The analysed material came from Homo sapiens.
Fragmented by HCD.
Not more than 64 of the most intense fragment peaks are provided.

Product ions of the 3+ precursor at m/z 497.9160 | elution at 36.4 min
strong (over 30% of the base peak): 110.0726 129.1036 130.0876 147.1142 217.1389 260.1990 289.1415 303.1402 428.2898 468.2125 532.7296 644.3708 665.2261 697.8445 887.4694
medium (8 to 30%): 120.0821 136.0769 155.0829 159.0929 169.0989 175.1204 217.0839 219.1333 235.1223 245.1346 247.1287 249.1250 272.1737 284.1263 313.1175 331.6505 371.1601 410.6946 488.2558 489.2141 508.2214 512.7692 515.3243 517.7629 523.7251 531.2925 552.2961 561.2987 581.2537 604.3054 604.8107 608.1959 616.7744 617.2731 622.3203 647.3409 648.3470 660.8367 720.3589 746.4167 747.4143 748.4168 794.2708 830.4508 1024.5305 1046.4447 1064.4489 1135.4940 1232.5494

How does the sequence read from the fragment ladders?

The neutral mass of the precursor (m/z 497.9160, 3+) is 1490.726 Da.

Here is the y series, read from the C-terminus and starting from water plus a proton (19.018):
y1 147.1142: +128.0964 = K
y2 260.1990: +113.0848 = L/I
y4 428.2898: +168.0908 = a gap (could be A + P, in either order)
y5 515.3243: +87.0345 = S
y6 644.3708: +129.0465 = E
y7 830.4508: +186.0800 = W
y8 887.4694: +57.0186 = G
y9 1024.5305: +137.0611 = H
Interval from the last y ion to the full peptide (MH+): 467.20 = an unresolved gap

Here is the b series, read from the N-terminus and starting from a proton (1.007):
b2 155.0829: +154.0756 = a gap (could be G + P, in either order)
b3 284.1263: +129.0434 = E
b4 371.1601: +87.0338 = S
b5 468.2125: +97.0524 = P
b ion 1064.4489: +596.2364 = an unresolved gap
b ion 1232.5494: +168.1005 = a gap (could be A + P, in either order)
Final b -> MH+ less water: 241.17 = a gap (could be K + L/I, in either order)

Putting the steps together: <gap 154.0756>ESPHGWES<gap 168.1005>LK. This is not a full sequence. Read L as L or I.

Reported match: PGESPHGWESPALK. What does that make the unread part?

154.0756 Da is PG, whose residues add up to 154.074.
168.1005 Da is PA, whose residues add up to 168.090.
Whole peptide: calculated 1490.715 Da, measured 1490.726.

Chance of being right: 0.99
Matched peaks: y1 at 147.11 | y2 at 260.20 | y4 at 428.29 | y5 at 515.32 | y6 at 644.37 | y7 at 830.45 | y8 at 887.47 | y9 at 1024.53 | y9^2+ at 512.77 | y10^2+ at 561.30 | y11^2+ at 604.81 | y13^2+ at 697.84 | b2 at 155.08 | b3 at 284.13 | b4 at 371.16 | b5 at 468.21 | b6^2+ at 303.14 | b7^2+ at 331.65 | b9^2+ at 489.21 | b10 at 1064.45 | b10^2+ at 532.73 | b11^2+ at 581.25 | b12 at 1232.55 | b12^2+ at 616.77 | y1-18 at 129.10 | y1-17 at 130.09 | y10-18^2+ at 552.30 | b10-18 at 1046.44 | b10-18^2+ at 523.73 | int(PA) at 169.10 | int(ES) at 217.08 | int(PH) at 235.12 | immonium H at 110.07 | immonium W at 159.09 | b12^2+ iso1 at 617.27